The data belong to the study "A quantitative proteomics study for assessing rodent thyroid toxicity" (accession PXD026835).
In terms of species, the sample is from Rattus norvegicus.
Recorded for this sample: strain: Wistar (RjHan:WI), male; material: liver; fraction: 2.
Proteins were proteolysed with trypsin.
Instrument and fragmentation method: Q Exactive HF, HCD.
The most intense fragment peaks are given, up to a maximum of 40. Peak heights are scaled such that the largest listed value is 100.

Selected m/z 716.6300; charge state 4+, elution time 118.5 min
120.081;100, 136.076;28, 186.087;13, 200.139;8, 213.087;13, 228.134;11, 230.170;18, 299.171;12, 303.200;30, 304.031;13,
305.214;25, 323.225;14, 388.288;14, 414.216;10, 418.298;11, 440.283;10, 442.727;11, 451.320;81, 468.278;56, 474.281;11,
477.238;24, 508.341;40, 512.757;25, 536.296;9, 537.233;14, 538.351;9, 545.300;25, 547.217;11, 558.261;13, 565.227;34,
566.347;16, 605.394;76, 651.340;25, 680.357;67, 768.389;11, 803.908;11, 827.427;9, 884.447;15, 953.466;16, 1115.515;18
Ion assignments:
451.320 y1
508.341 y2
605.394 y3
303.200 y3^2+
468.278 b1
680.357 b3
827.427 b4
884.447 b5
1115.515 b7
440.283 a1
186.087 AN internal
200.139 NL-CO internal
213.087 PD internal
228.134 NL internal
299.171 LAN internal
120.081 imm(F)
136.076 imm(Y)
305.214 cleaved tag
Match: (+304.21)-YPDFGC(+57.02)ALLANLFASEGQPGK(+304.21)
P(correct): 90%
Mods: a TMTpro tag on the N-terminus, carbamidomethylation on C6 and a TMTpro tag on K21 | Chemical formula: C118[13C]14H201N27[15N]4O37S | Share of listed intensity explained: 64% | Order not shown by the fragments: P2-D3, C6-A7, L8-Q18